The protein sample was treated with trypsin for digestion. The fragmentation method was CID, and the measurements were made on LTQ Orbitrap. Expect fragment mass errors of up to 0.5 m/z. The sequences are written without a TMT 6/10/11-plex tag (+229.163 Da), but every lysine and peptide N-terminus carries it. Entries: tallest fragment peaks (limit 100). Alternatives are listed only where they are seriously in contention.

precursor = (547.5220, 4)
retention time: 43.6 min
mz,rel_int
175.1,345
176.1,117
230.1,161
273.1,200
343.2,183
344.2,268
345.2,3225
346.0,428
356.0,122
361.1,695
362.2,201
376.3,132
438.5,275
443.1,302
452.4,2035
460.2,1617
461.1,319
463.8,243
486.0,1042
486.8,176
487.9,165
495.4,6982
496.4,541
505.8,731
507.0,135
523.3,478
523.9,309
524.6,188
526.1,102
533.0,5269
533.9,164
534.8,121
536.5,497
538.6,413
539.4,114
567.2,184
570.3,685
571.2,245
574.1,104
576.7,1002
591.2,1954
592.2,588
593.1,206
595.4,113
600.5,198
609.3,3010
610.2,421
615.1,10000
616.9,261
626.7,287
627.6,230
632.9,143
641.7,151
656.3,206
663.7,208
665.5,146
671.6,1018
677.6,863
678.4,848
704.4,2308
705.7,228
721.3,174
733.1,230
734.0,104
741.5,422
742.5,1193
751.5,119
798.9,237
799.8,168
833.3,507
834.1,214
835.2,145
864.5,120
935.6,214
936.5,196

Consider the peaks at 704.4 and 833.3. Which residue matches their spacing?
Gap: 128.9 | Match: glutamate (E) | Residue mass: 129.0

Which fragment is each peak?
175.1 [y1 +R], 361.1 [y3 +AD], 460.2 [y4 +V], 591.2 [y5 +M], 704.4 [y6 +L], 833.3 [y7 +E], 486.0 [y8^2 +H], 656.3 [y11^2 +VLE], 615.1 [y15^3], 345.2 [b1 +D], 609.3 [b8^2], 677.6 [b9^2 +H], 452.4 [b9^3], 742.5 [b10^2 +E], 495.4 [b10^3], 798.9 [b11^2 +L], 533.0 [b11^3], 576.7 [b12^3 +M], 671.6 [b15^3 +VAD], 362.2 [y3 iso1], 461.1 [y4 iso1], 592.2 [y5 iso1], 834.1 [y7 iso1]

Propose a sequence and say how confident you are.
DMRDEVLEHELMVADR (0.99)

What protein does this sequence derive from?
Microspherule protein 1 (MCRS1, Q96EZ8), residues 295 to 310.

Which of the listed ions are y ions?
y1, y3, y4, y5, y6, y7, y8, y11 and y15.